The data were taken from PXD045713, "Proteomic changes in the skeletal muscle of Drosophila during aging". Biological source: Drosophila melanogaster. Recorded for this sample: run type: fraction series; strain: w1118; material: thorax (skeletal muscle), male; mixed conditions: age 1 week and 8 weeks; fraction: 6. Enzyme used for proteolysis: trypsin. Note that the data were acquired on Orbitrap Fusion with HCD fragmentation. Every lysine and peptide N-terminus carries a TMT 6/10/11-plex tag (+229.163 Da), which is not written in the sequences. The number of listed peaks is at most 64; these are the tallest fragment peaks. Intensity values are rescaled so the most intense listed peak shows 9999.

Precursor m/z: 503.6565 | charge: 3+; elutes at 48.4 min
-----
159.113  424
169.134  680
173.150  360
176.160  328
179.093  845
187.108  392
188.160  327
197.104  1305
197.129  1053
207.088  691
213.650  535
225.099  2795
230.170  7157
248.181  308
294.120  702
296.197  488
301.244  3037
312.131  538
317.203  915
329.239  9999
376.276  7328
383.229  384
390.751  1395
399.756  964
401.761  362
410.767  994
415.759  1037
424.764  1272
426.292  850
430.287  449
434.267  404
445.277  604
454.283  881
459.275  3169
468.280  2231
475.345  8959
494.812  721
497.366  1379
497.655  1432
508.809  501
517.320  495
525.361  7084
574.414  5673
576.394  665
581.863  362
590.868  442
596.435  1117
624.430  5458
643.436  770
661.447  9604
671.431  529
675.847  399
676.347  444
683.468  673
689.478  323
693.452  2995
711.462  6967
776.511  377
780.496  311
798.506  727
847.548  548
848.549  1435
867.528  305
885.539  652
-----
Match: VPVVSHSVVK
Assignment confidence: firm, 99%
PTMs: only the fixed ones | Elemental formula: C64[13C]8H123N15[15N]2O17 | Calculated monoisotopic mass: 1507.9492 Da | Error: -1.0 ppm | Source protein: HL02234p (Vajk3, Q9V3Z9) | Protein's organism: Drosophila melanogaster | Measured neutral mass: 1507.948 Da | Stretches of unproven order: none
Ion assignments: 329.24 -> b1, 661.45 -> y4, 475.35 -> y2, 376.28 -> y1, 230.17 -> whole tag, 525.36 -> b3, 711.46 -> b5, 574.41 -> y3, 624.43 -> b4, 459.28 -> b7-H2O(2+), 301.24 -> a1, 693.45 -> b5-H2O, 225.10 -> internal-SH, 468.28 -> b7(2+), 497.66 -> p-H2O(3+), 390.75 -> y5-H2O(2+), 497.37 -> a3, 197.10 -> internal-SH-CO, 424.76 -> b6(2+), 596.44 -> a4, 197.13 -> internal-PV, 415.76 -> b6-H2O(2+), 399.76 -> y5(2+), 426.29 -> b2, 643.44 -> y4-H2O, 798.51 -> y5, 294.12 -> internal-SHS-H2O, 207.09 -> internal-SH-H2O, 169.13 -> internal-PV-CO, 683.47 -> a5, 885.54 -> y6, 312.13 -> internal-SHS, 508.81 -> b8-H2O(2+), 296.20 -> internal-PVV, 590.87 -> y9(2+), 159.11 -> internal-VS-CO, 434.27 -> y6-H2O(2+), 187.11 -> internal-VS, 383.23 -> internal-PVVS, 581.86 -> y9-H2O(2+), 780.50 -> y5-H2O, 867.53 -> y6-H2O